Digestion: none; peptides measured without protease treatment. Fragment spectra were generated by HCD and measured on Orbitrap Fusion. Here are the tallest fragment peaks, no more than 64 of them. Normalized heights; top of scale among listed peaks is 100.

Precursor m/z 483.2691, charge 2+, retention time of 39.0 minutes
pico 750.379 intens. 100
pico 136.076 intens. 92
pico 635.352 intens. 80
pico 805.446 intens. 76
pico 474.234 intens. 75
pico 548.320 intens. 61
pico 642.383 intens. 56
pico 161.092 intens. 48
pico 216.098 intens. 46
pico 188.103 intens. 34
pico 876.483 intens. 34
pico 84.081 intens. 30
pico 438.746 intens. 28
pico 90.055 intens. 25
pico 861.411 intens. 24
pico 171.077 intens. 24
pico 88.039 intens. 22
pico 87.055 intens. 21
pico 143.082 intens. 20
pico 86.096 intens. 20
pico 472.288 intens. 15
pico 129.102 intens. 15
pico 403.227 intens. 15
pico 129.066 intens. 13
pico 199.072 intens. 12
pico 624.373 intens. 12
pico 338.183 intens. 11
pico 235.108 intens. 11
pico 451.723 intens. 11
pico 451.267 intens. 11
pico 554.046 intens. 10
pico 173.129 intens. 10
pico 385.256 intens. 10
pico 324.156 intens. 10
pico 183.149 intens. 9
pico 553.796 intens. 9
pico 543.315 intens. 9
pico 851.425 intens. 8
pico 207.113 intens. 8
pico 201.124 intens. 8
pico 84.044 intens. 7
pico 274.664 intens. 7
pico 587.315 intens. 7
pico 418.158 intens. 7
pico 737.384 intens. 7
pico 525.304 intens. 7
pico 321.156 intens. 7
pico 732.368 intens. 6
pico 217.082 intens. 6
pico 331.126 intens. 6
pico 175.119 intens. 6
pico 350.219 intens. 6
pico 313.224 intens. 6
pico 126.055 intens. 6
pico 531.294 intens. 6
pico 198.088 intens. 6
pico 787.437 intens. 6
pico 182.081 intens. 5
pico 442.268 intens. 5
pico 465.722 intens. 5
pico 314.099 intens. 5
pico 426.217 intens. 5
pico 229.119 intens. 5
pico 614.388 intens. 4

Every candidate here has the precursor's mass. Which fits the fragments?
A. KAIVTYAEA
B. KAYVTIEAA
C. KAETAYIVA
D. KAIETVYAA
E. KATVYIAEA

D
The b and y ions that match come to 4 for A, 6 for B, 3 for C, 11 for D and 3 for E.

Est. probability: 0.99
Peak labels:
84.044,imm(E-18)
84.081,imm(K-17)
86.096,imm(L/I)
90.055,y1
136.076,imm(Y)
143.082,y2-18
161.092,y2
313.224,b3
324.156,y3
403.227,b7^2+
438.746,b8^2+
442.268,b4
525.304,b5-18
543.315,b5
614.388,a6
624.373,b6-18
642.383,b6
787.437,b7-18
805.446,b7
876.483,b8